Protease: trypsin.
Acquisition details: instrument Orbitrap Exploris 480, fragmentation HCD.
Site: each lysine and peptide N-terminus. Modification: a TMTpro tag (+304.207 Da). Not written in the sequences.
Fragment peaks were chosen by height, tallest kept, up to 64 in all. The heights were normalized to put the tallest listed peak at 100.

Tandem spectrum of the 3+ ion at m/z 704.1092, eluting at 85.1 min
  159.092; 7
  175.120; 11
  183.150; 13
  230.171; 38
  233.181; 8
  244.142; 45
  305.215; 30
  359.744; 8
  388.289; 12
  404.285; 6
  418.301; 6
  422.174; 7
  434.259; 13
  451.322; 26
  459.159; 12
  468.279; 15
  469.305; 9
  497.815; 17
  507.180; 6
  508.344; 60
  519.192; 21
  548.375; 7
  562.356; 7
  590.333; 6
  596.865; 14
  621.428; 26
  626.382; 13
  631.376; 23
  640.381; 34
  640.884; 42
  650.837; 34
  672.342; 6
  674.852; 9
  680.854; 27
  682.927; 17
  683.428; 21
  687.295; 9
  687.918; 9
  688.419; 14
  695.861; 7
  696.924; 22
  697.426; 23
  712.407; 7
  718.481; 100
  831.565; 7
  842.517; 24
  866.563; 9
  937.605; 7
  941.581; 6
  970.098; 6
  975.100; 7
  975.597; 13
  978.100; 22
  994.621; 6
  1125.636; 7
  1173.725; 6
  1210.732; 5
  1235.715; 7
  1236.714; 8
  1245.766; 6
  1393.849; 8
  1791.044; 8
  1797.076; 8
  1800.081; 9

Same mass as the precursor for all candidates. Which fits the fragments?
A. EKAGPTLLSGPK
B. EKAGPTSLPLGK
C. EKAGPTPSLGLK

Option B, EKAGPTSLPLGK. Ion matches (b and y): 10 for A, 16 for B and 10 for C.

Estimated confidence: 0.99
Peak annotations: whole tag 305.215 | y4 2+ 359.744 | b1 434.259 | y1 451.322 | b3 2+ 469.305 | b4 2+ 497.815 | y2 508.344 | b6 2+ 596.865 | y3 621.428 | b7-H2O 2+ 631.376 | b7 2+ 640.381 | b7 2+ iso1 640.884 | b8-H2O 2+ 687.918 | b8-H2O 2+ iso1 688.419 | b8 2+ 696.924 | b8 2+ iso1 697.426 | y4 718.481 | y5 831.565 | b2 866.563 | b3 937.605 | b4 994.621 | y9 1173.725